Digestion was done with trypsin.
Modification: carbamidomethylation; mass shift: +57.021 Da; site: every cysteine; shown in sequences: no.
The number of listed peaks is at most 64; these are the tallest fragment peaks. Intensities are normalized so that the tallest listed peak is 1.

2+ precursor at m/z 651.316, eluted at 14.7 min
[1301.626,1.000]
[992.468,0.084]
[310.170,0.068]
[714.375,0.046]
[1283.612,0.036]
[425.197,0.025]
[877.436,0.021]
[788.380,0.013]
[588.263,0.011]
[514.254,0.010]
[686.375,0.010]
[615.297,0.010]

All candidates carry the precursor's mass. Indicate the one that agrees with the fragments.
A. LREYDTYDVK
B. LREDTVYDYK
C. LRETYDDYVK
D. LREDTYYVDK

B, namely LREDTVYDYK.

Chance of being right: 99%
Peaks accounted for: y2 = 310.170, y3 = 425.197, b4 = 514.254, y4 = 588.263, b5 = 615.297, a6 = 686.375, b6 = 714.375, y6 = 788.380, b7 = 877.436, b8 = 992.468, parent = 1301.626